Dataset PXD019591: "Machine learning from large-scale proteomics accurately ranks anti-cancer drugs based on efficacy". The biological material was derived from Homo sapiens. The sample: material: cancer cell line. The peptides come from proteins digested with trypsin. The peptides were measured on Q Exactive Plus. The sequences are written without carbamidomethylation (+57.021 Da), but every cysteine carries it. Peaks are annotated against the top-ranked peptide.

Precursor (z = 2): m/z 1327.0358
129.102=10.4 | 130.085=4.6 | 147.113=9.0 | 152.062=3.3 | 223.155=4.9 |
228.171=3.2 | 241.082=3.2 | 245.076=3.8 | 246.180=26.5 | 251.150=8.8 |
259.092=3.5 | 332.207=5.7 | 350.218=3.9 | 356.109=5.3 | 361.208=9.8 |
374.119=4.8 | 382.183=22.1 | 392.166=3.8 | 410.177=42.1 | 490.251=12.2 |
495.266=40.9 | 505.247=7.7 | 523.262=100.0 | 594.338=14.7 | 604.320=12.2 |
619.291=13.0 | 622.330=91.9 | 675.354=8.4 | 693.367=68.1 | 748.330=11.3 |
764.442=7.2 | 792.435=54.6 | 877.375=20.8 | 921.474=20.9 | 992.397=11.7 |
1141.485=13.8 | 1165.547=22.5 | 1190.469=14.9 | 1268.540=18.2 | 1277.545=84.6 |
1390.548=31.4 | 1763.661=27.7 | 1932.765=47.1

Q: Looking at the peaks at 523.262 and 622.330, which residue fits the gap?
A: The distance between the peaks is 99.068, which fits the residue mass of valine (V), 99.068.

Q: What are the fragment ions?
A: 129.102 = y1-H2O, 130.085 = y1-NH3, 147.113 = y1, 223.155 = HL-CO internal, 228.171 = y2-H2O, 241.082 = EE-H2O internal, 245.076 = ED internal, 246.180 = y2, 251.150 = HL internal, 259.092 = EE internal, 350.218 = HLV internal, 356.109 = EED-H2O internal, 361.208 = y3, 374.119 = EED internal, 382.183 = a4, 392.166 = b4-H2O, 410.177 = b4, 490.251 = y4, 495.266 = a5, 505.247 = b5-H2O, 523.262 = b5, 594.338 = a6, 604.320 = b6-H2O, 619.291 = y5, 622.330 = b6, 675.354 = b7-H2O, 693.367 = b7, 748.330 = y6, 764.442 = a8, 792.435 = b8, 877.375 = y7, 921.474 = b9, 992.397 = y8, 1165.547 = b11, 1190.469 = y10-H3PO4, 1390.548 = y12-H3PO4, 1763.661 = y15-H3PO4

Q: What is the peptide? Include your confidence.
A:
1. SGQHLVAVEEDAES[+79.9663]EDEEEEDVK	confident, 99%

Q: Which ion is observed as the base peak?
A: It is b5 at m/z 523.262: the first 5 residues (SGQHL), charge 1+.

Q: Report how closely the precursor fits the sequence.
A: With a calculated m/z of 1327.0373, the error comes to -1.1 ppm.

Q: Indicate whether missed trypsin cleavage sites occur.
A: No, none.